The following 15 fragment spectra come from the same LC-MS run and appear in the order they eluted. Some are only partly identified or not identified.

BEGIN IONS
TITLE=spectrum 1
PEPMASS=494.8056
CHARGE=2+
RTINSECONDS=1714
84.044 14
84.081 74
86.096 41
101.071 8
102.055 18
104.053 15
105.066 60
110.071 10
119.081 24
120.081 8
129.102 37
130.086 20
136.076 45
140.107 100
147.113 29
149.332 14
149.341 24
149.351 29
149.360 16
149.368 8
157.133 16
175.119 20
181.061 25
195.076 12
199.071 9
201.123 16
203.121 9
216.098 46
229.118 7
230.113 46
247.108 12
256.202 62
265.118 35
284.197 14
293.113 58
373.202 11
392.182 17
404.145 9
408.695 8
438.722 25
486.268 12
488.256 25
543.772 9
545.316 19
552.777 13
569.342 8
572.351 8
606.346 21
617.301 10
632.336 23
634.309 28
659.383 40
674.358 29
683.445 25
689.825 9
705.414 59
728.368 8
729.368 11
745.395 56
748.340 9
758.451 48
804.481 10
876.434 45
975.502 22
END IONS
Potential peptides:
1. K(+56.03)VVSSK(+56.03)TK: weak
Matched peaks: 84.081 imm. K-NH3, 129.102 y1-H2O, 130.086 y1-NH3, 147.113 y1, 157.133 a1, 256.202 a2, 284.197 b2, 606.346 y5, 705.414 y6, 804.481 y7

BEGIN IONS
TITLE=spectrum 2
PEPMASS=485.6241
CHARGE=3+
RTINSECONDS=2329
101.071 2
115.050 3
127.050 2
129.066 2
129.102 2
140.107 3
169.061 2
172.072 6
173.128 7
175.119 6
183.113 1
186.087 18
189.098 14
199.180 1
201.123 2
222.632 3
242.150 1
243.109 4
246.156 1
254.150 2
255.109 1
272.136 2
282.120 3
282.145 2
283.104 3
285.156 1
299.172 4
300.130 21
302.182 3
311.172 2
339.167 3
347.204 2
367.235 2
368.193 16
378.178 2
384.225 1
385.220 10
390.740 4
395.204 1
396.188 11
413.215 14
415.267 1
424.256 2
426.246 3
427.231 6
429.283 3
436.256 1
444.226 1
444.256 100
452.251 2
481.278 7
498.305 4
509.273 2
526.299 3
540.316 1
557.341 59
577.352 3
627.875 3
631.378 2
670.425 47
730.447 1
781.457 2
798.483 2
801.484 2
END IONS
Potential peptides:
1. TVTPAK(+56.03)AVTTPGKK: weak
Matched peaks: 129.102 y1-H2O, 173.128 a2, 183.113 b2-H2O, 201.123 b2, 429.283 y4, 452.251 b5-H2O, 577.352 y11++, 627.875 y12++, 631.378 y6, 730.447 y7, 801.484 y8

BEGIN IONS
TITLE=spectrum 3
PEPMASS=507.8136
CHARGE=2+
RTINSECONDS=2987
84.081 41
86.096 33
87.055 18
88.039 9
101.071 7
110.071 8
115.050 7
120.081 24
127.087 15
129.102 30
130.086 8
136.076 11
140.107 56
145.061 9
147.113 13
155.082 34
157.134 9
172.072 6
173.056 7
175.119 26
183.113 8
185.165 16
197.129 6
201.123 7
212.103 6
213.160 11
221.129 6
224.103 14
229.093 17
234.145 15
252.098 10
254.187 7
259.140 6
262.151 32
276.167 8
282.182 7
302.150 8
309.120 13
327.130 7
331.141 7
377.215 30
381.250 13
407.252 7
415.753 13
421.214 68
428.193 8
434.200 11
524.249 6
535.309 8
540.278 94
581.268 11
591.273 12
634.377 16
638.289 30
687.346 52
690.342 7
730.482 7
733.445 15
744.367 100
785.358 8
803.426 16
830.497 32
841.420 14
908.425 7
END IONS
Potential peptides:
1. K(+56.03)PVVSTISK: strong
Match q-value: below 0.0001
Matched peaks: 84.081 imm. K-NH3, 86.096 imm. L/I, 129.102 y1-H2O, 130.086 y1-NH3, 147.113 y1, 157.134 a1, 234.145 y2, 254.187 a2, 282.182 b2, 381.250 b3, 415.753 y8++, 535.309 y5, 634.377 y6, 733.445 y7, 830.497 y8

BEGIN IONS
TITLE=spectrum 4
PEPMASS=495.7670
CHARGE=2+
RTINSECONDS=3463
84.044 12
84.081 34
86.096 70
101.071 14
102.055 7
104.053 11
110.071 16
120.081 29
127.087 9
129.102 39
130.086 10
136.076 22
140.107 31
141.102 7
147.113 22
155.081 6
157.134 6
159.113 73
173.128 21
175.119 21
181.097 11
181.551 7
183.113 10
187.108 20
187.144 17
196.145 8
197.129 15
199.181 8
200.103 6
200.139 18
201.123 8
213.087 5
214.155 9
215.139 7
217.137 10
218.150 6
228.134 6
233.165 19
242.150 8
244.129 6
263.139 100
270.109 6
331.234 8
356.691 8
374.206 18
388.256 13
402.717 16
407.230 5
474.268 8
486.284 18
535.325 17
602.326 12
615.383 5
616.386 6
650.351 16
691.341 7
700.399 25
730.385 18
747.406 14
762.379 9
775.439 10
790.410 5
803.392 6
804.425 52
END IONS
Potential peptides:
1. SVGPDFGK(+56.03)K: strong
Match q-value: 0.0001
Matched peaks: 84.081 imm. K-NH3, 120.081 imm. F, 129.102 y1-H2O, 130.086 y1-NH3, 147.113 y1, 159.113 a2, 187.108 b2, 244.129 b3, 270.109 internal-GPD, 331.234 y2, 374.206 y6++, 388.256 y3, 402.717 y7++, 535.325 y4, 650.351 y5, 730.385 y6-NH3, 747.406 y6, 804.425 y7

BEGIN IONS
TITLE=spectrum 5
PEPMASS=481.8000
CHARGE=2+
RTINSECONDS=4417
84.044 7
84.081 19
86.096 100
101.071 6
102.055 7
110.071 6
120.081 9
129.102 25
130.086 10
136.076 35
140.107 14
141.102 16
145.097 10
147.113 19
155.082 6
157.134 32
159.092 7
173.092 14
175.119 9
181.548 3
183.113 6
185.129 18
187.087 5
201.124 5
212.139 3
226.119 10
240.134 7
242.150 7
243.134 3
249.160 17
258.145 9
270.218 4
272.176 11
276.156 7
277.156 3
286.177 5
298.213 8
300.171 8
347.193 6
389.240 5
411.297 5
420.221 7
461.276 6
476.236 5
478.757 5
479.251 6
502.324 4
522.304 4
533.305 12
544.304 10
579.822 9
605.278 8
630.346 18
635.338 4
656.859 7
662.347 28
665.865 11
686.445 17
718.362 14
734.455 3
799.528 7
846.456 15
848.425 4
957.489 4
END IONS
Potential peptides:
1. YLK(+56.03)IIEK: strong
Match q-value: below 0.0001
Matched peaks: 84.044 imm. E-H2O, 84.081 imm. K-NH3, 86.096 imm. L/I, 102.055 imm. E, 129.102 y1-H2O, 130.086 y1-NH3, 136.076 imm. Y, 147.113 y1, 249.160 a2, 258.145 y2-H2O, 276.156 y2, 277.156 b2, 389.240 y3, 411.297 internal-LK(+56.03)I, 461.276 b3, 502.324 y4, 686.445 y5, 799.528 y6

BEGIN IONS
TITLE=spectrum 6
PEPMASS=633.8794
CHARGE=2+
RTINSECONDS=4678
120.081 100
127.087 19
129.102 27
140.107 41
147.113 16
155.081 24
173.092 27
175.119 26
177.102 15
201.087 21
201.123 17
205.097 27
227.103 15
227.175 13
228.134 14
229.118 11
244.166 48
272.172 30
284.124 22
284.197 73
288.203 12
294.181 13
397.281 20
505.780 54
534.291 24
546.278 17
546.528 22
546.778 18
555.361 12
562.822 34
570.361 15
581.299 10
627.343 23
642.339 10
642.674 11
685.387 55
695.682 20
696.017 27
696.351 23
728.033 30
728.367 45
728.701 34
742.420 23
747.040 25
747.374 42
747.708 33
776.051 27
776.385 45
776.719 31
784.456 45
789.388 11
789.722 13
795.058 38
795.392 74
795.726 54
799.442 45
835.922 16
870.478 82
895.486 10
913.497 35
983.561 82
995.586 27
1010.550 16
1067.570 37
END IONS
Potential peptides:
1. VK(+56.03)IAGPGLGSGVR: weak
Matched peaks: 175.119 y1, 284.197 b2, 397.281 b3, 742.420 y8, 799.442 y9, 870.478 y10, 983.561 y11

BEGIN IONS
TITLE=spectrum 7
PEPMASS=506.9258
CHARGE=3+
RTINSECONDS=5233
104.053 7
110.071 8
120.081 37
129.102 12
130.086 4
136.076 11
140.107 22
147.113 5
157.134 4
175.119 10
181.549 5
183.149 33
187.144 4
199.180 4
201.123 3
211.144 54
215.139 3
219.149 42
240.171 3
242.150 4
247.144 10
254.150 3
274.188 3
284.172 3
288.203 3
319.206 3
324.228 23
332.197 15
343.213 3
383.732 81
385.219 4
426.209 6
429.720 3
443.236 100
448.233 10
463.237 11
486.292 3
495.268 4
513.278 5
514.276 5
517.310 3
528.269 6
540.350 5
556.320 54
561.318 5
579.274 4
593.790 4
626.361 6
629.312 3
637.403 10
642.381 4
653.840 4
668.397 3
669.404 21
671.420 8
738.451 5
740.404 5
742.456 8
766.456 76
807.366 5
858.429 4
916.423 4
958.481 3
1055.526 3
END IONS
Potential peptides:
1. FK(+56.03)MPSMNIQTHK selected as M+1: moderate
Matched peaks: 104.053 imm. M, 110.071 imm. H, 120.081 imm. F, 129.102 y1-H2O, 130.086 y1-NH3, 147.113 y1, 284.172 y2, 332.197 b2, 385.219 y3, 463.237 b3, 495.268 y4-H2O, 513.278 y4, 528.269 y9++, 593.790 y10++, 626.361 y5, 629.312 b5-H2O, 740.404 y6, 958.481 y8, 1055.526 y9

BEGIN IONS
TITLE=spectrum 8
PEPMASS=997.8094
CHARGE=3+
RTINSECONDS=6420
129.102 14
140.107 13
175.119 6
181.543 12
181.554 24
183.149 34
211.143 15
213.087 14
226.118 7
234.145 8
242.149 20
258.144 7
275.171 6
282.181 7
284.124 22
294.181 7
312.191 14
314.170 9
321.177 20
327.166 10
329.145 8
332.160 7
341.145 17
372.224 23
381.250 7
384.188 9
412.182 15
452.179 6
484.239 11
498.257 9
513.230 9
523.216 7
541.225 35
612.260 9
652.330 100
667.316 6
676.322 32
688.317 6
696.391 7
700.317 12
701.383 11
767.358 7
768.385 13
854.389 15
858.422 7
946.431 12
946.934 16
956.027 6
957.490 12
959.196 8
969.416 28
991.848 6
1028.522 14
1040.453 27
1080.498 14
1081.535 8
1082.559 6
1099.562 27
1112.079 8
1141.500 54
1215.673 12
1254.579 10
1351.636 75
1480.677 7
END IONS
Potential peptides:
1. IQVSSEK(+56.03)EAAPDAGAEPITADSDPAYSSK selected as M+1: strong
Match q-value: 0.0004
Matched peaks: 129.102 y1-H2O, 183.149 internal-PI-CO, 211.143 internal-PI, 213.087 internal-PD, 234.145 y2, 242.149 b2, 284.124 internal-APD, 294.181 internal-PIT-H2O, 312.191 internal-PIT, 314.170 internal-EK(+56.03), 321.177 y3, 329.145 internal-AGAE, 332.160 internal-PAY, 341.145 internal-PDAG, 412.182 internal-PDAGA, 484.239 y4, 498.257 b5-NH3, 541.225 internal-PDAGAE, 652.330 y6, 667.316 y13-H2O++, 676.322 y13++, 767.358 y7, 854.389 y8, 946.431 y19++, 946.934 y19++ 13C, 957.490 b8, 969.416 y9, 1028.522 b9, 1040.453 y10, 1099.562 b10, 1141.500 y11, 1254.579 y12, 1351.636 y13, 1480.677 y14

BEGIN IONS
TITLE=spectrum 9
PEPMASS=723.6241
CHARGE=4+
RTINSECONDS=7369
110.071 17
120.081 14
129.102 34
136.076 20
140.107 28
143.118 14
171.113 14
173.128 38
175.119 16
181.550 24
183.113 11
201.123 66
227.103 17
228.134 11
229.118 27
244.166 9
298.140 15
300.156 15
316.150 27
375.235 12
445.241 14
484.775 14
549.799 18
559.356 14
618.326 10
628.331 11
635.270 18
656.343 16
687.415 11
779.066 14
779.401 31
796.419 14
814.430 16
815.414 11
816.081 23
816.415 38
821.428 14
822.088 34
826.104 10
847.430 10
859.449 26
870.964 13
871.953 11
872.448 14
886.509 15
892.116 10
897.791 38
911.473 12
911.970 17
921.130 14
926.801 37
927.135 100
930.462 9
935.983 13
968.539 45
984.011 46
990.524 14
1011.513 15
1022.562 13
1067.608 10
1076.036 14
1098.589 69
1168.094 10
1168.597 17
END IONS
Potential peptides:
1. LSDLQK(+56.03)EAEKLESEHPDQAQAILSR: strong
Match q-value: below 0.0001
Matched peaks: 110.071 imm. H, 173.128 a2, 175.119 y1, 183.113 b2-H2O, 201.123 b2, 298.140 b3-H2O, 316.150 b3, 375.235 y3, 549.799 y10++, 559.356 y5, 618.326 y11++, 687.415 y6, 779.066 y20+++, 779.401 y20+++ 13C, 847.430 y15++, 859.449 y22+++, 886.509 y8, 897.791 y23+++, 911.473 y16++, 911.970 y16++ 13C, 926.801 y24+++, 927.135 y24+++ 13C, 1011.513 y18++, 1076.036 y19++, 1098.589 y10, 1168.094 y20++, 1168.597 y20++ 13C

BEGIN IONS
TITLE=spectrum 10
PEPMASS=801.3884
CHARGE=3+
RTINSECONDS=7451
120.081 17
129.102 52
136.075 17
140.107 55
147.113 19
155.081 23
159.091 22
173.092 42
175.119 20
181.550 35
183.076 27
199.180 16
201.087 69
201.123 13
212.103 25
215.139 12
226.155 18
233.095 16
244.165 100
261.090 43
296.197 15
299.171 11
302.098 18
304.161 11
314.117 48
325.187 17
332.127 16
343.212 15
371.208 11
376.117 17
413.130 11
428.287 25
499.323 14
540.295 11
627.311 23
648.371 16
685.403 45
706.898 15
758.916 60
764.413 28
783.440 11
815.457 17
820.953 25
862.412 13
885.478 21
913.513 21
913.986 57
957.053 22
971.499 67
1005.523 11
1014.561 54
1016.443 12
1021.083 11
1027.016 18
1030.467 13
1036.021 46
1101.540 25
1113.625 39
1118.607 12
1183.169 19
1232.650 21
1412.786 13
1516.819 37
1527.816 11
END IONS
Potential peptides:
1. EAMEDGEIDGNKVTLDWAK(+56.03)PK: strong
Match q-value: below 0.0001
Matched peaks: 129.102 y1-H2O, 147.113 y1, 159.091 imm. W, 173.092 a2, 183.076 b2-H2O, 201.087 b2, 201.123 internal-VT, 215.139 internal-TL, 226.155 y2-H2O, 233.095 internal-ME-CO, 244.165 y2, 261.090 internal-ME, 302.098 internal-EDG, 314.117 b3-H2O, 332.127 b3, 376.117 internal-MED, 428.287 y3, 499.323 y4, 685.403 y5, 706.898 y12++, 764.413 y13++, 820.953 y14++, 885.478 y15++, 913.513 y7, 913.986 y16++, 971.499 y17++, 1014.561 y8, 1027.016 y18-H2O++, 1036.021 y18++, 1101.540 y19++, 1113.625 y9, 1412.786 y12, 1527.816 y13

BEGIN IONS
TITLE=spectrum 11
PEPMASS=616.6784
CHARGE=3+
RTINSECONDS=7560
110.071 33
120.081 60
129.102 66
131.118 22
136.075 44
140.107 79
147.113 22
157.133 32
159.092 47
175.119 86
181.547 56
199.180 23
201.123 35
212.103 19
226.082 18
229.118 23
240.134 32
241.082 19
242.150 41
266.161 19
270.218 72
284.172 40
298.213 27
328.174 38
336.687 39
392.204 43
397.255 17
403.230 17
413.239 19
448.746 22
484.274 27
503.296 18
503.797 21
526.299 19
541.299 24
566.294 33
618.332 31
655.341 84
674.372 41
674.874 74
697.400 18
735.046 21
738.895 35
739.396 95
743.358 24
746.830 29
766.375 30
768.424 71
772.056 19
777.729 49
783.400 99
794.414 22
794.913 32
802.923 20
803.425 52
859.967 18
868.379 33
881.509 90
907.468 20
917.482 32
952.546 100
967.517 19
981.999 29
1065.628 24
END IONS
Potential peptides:
1. (+56.03)-KLDAGNQLALIEELHK: weak
2. K(+56.03)LDAGNQLALIEELHK: very weak
Too few site-determining ions to place the modification firmly.
Matched peaks, taking the likeliest candidate: 110.071 imm. H, 129.102 y1-H2O, 147.113 y1, 157.133 a1, 201.123 internal-LD-CO, 229.118 internal-LD, 242.150 internal-QL, 266.161 y2-H2O, 270.218 a2, 284.172 y2, 298.213 b2, 328.174 b6++, 392.204 b7++, 397.255 y3, 413.239 b3, 448.746 b8++, 484.274 b4, 526.299 y4, 541.299 b5, 655.341 b6, 674.372 y12-NH3++, 766.375 b7-NH3, 768.424 y6, 783.400 b7, 881.509 y7, 952.546 y8, 967.517 b9, 1065.628 y9

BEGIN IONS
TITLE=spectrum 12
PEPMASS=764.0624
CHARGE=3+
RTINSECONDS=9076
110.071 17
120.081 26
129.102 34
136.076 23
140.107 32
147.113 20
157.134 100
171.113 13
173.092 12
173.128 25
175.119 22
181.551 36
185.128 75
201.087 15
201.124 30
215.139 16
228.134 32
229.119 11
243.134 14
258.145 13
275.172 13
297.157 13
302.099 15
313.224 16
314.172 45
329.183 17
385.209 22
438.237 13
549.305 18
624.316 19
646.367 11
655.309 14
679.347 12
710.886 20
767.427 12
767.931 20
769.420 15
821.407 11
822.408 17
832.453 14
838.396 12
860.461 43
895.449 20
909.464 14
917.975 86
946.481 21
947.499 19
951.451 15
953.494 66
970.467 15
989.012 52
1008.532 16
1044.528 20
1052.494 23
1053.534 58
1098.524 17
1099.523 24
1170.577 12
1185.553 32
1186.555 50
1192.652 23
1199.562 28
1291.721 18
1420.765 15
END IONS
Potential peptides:
1. ALEAAN(+0.98)GELEVK(+56.03)IRDWYQK: strong
Matched peaks: 129.102 y1-H2O, 136.076 imm. Y, 147.113 y1, 157.134 a2, 173.092 internal-EA-CO, 185.128 b2, 201.087 internal-EA, 201.124 internal-EV-CO, 215.139 internal-LE-CO, 229.119 internal-EV, 243.134 internal-LE, 258.145 y2-NH3, 275.172 y2, 302.099 internal-N(+0.98)GE, 314.172 b3, 385.209 b4, 438.237 y3, 624.316 y4, 646.367 y9++, 710.886 y10++, 767.427 y11++, 767.931 y11++ 13C, 860.461 y13++, 895.449 y6, 909.464 y14-NH3++, 917.975 y14++, 953.494 y15++, 989.012 y16++, 1008.532 y7, 1044.528 y17-H2O++, 1053.534 y17++, 1192.652 y8, 1291.721 y9, 1420.765 y10

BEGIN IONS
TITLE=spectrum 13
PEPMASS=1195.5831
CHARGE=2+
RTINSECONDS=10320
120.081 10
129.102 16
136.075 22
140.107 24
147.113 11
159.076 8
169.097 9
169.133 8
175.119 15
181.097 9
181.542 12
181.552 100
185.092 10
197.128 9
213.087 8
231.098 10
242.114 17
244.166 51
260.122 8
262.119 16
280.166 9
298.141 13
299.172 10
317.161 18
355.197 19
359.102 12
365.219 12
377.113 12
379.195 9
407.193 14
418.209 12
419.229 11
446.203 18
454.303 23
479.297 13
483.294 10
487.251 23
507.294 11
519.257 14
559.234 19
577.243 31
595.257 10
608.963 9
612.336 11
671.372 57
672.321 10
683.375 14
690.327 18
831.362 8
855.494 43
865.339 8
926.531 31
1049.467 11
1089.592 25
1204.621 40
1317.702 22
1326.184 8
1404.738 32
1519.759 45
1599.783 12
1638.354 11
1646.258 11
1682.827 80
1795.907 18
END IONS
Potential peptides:
1. TTGFGMIYDSLDYAK(+56.03)K(+56.03)NEPK: strong
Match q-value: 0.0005
Matched peaks: 120.081 imm. F, 129.102 y1-H2O, 136.075 imm. Y, 147.113 y1, 159.076 internal-TG, 185.092 b2-H2O, 242.114 b3-H2O, 244.166 y2, 260.122 b3, 262.119 internal-GFG, 299.172 internal-K(+56.03)N, 355.197 y3-H2O, 379.195 a4, 407.193 b4, 419.229 internal-YAK(+56.03), 446.203 b5-H2O, 483.294 internal-K(+56.03)K(+56.03)N, 487.251 y4, 577.243 b6-H2O, 595.257 b6, 612.336 internal-K(+56.03)K(+56.03)NE, 671.372 y5, 690.327 b7-H2O, 855.494 y6, 926.531 y7, 1089.592 y8, 1204.621 y9, 1317.702 y10, 1404.738 y11, 1519.759 y12, 1682.827 y13, 1795.907 y14

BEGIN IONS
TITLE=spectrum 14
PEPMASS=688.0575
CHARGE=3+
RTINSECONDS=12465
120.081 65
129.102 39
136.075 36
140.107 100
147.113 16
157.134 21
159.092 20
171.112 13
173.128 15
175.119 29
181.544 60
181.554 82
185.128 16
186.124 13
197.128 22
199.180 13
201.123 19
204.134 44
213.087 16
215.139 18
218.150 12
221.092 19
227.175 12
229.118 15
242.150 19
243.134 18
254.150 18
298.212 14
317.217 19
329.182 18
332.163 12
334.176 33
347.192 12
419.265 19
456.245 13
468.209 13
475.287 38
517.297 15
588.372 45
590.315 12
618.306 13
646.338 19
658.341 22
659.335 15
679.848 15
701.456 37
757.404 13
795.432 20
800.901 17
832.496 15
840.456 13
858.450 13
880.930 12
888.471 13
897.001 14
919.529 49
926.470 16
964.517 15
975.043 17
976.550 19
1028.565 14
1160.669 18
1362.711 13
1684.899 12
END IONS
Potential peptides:
1. YGLIGLN(+0.98)GIGK(+56.03)SMLLSAIGK: strong
Matched peaks: 129.102 y1-H2O, 136.075 imm. Y, 147.113 y1, 186.124 y2-H2O, 204.134 y2, 221.092 b2, 242.150 internal-AIG, 317.217 y3, 329.182 internal-GK(+56.03)S, 332.163 internal-SML, 334.176 b3, 475.287 y5, 588.372 y6, 701.456 y7, 832.496 y8, 919.529 y9, 1160.669 y11

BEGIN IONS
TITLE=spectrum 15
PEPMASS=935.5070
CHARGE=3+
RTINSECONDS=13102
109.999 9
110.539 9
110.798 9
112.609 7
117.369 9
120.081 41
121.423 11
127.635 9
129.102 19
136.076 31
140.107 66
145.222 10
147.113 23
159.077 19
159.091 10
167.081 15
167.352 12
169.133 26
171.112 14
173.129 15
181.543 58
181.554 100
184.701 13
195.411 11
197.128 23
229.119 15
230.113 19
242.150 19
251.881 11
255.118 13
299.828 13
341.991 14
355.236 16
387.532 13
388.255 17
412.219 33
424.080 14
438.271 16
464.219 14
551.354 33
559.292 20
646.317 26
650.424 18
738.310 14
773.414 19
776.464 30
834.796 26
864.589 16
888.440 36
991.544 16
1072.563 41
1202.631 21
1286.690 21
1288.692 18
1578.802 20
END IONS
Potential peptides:
1. TGAFSIPVIQIVYETLK(+56.03)DQQEGK(+56.03)K: weak
Matched peaks: 120.081 imm. F, 129.102 y1-H2O, 136.076 imm. Y, 147.113 y1, 159.077 b2, 230.113 b3, 355.236 internal-IQI, 388.255 y3, 438.271 internal-PVIQ, 464.219 b5, 551.354 internal-PVIQI, 559.292 b6-H2O, 650.424 internal-PVIQIV, 773.414 b8, 888.440 y7, 1072.563 y8, 1286.690 y10, 1578.802 y12

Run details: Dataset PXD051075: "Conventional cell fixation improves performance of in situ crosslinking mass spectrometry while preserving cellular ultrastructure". The study covers Escherichia coli and Homo sapiens. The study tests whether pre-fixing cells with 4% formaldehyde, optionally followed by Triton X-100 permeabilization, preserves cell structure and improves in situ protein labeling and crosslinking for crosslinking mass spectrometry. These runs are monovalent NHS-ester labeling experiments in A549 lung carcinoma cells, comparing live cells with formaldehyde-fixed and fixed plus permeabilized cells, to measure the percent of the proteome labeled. Conditions of this sample: strain: A549; material: cells; treatment: 4% formaldehyde fixation; dose: 1 mM labeling reagent; time: 30 min labeling; medium: Ham's F-12K with 10% FBS. The peptides result from digestion with trypsin. Instrument and fragmentation method: Orbitrap Eclipse, HCD.